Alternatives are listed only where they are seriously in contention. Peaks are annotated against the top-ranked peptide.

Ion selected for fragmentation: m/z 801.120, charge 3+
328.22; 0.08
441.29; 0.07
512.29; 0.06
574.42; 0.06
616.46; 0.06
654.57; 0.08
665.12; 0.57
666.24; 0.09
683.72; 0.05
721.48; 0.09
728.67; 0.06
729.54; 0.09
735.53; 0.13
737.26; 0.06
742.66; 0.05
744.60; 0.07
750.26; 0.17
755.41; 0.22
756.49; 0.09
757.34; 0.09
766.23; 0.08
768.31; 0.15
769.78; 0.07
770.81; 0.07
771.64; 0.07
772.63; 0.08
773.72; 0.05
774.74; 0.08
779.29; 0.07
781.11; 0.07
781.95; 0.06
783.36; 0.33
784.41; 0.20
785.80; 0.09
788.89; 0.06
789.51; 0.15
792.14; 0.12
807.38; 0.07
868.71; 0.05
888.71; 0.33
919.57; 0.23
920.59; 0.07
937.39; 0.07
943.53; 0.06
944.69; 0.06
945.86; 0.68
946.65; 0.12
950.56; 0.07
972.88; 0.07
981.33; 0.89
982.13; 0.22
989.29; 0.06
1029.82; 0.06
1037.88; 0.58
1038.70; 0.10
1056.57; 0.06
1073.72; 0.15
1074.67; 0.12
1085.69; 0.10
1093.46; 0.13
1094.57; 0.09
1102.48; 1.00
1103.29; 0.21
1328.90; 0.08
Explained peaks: 328.22: b3; 441.29: b4; 512.29: b5; 616.46: y11++; 654.57: b12++ or y18+++; 665.12: y12++; 721.48: y13++; 735.53: y20+++; 750.26: y14++; 755.41: y7; 756.49: y7 13C; 768.31: y21+++; 789.51: b7; 868.71: y8; 888.71: y16++; 943.53: b9-NH3; 945.86: y17++; 981.33: y18++; 1037.88: y19++; 1056.57: b10-NH3; 1073.72: b10; 1074.67: b10 13C; 1102.48: y20++; 1328.90: y12
Assignment: VVELANYNGIPHLLIPVVTDPK, 0.99
Monoisotopic mass: 2400.3417 Da
Bonds covered: 13 of 21
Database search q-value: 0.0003
Measured neutral mass: 2400.338 Da
Residues whose order the peaks leave open: H12-L14, P16-K22

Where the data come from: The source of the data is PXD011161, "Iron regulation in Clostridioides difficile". Species of origin: Clostridioides difficile 050-P50-2011. Sample conditions: material: cells (cytoplasmic proteome); genotype: wild type; treatment: high iron; dose: 15 µM iron; time: exponential growth phase; medium: Clostridium difficile minimal medium (CDMM). Protein cleavage by trypsin. Which instrument and fragmentation? LTQ Orbitrap Elite and CID. Fragment m/z values are accurate only to about 0.5.